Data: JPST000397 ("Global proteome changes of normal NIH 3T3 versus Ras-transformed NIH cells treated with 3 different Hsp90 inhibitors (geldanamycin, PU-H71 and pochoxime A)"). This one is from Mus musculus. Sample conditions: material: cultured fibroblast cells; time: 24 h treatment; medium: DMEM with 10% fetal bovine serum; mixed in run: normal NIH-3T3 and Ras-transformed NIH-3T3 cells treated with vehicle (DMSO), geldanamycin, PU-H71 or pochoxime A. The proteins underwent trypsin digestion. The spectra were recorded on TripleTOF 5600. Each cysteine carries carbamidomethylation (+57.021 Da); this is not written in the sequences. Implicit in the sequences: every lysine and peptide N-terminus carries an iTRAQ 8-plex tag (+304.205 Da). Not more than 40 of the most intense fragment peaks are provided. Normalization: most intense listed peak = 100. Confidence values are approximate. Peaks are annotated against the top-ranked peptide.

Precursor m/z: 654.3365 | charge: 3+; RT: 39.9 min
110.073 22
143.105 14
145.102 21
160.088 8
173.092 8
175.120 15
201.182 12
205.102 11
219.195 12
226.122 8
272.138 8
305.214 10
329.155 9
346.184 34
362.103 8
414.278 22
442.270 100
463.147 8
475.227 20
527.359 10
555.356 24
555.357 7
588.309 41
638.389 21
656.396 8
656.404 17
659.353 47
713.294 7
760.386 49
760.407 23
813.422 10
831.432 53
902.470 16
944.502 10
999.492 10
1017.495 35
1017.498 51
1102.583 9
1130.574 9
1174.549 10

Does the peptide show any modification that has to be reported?
No modifications to list.

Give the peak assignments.
| m/z | ion |
|---|---|
| 175.120 | y1 +R |
| 346.184 | y3 +GN |
| 475.227 | y4 +E |
| 588.309 | y5 +L |
| 659.353 | y6 +A |
| 760.386 | y7 +T |
| 831.432 | y8 +A |
| 944.502 | y9 +L |
| 1174.549 | y11 +DD |
| 442.270 | b1 +H |
| 555.356 | b2 +L |
| 656.404 | b3 +T |
| 902.470 | b5 +MD |
| 1017.498 | b6 +D |
| 1130.574 | b7 +L |
| 272.138 | y2-NH3 |
| 329.155 | y3-NH3 |
| 813.422 | y8-H2O |
| 638.389 | b3-H2O |
| 999.492 | b6-H2O |
| 414.278 | a1 |
| 527.359 | a2 |
| 1102.583 | a7 |
| 173.092 | int. AT |
| 362.103 | int. MDD |
| 463.147 | int. TMDD |
| 110.073 | imm H |
| 305.214 | intact tag |

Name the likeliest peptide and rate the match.
HLTMDDLATALEGNR
Assignment confidence: high